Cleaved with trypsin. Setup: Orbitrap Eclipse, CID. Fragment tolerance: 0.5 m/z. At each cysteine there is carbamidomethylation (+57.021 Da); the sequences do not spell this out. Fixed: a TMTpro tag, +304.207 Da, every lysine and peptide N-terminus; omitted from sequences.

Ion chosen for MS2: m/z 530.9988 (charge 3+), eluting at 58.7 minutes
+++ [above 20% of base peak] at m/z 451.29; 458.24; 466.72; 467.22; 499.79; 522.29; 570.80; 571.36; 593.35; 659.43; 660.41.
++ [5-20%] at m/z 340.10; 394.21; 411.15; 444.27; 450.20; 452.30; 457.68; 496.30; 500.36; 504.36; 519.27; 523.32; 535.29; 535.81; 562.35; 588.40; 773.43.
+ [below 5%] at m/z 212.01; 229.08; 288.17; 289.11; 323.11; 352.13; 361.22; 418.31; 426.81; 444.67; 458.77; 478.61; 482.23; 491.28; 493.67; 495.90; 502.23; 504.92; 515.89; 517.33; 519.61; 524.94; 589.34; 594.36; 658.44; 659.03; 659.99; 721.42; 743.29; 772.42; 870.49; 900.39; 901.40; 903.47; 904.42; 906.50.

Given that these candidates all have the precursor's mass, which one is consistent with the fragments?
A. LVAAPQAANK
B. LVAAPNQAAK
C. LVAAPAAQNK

Option B. Number of matched b and y ions: 7 for A, 12 for B and 7 for C.

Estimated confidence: 99%
Peak annotations: 451.29: y1, 452.30: y1 isotope, 458.24: y6-NH3 2+ or y6-H2O 2+, 466.72: y6 2+, 499.79: b7 2+, 502.23: y7 2+, 504.36: y2-H2O, 517.33: b2, 522.29: y2, 523.32: y2 isotope, 535.29: b8 2+, 570.80: b9 2+, 588.40: b3, 589.34: b3 isotope, 593.35: y3, 594.36: y3 isotope, 659.43: b4, 721.42: y4, 870.49: b6